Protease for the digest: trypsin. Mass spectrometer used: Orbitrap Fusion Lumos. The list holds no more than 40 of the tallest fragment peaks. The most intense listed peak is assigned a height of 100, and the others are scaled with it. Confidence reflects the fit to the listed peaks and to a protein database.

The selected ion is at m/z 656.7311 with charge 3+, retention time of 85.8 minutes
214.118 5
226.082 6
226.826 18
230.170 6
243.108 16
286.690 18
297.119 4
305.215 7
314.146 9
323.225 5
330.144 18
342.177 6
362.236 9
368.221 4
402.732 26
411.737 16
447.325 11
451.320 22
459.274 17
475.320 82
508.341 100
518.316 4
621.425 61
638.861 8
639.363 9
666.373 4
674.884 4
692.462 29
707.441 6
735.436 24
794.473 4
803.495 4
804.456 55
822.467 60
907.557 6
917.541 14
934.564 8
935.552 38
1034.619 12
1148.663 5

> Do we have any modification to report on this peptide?
Yes, report a TMTpro tag on the N-terminus and a TMTpro tag on K13.

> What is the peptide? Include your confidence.
[TMTpro]-GLPYSIVNQALGK[TMTpro] (99%)

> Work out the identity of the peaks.
y1 at 451.320, y2 at 508.341, y3 at 621.425, y4 at 692.462, y6 at 934.564, b1 at 362.236, b2 at 475.320, b4 at 735.436, b5 at 822.467, b6 at 935.552, b7 at 1034.619, b8 at 1148.663, y5-NH3 at 803.495, y6-NH3 2+ at 459.274, b5-H2O at 804.456, b6-H2O at 917.541, a2 at 447.325, a4 at 707.441, a5 at 794.473, a6 at 907.557, VN internal at 214.118, NQ internal at 243.108, NQA internal at 314.146, VNQ internal at 342.177, tag ion at 305.215

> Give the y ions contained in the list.
y1, y2, y3, y4 and y6.

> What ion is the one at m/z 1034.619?
It is b7 at m/z 1034.619: the first 7 residues (GLPYSIV), charge 1+.

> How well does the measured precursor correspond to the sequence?
The calculated value is m/z 656.7306, and the resulting error is +0.7 ppm.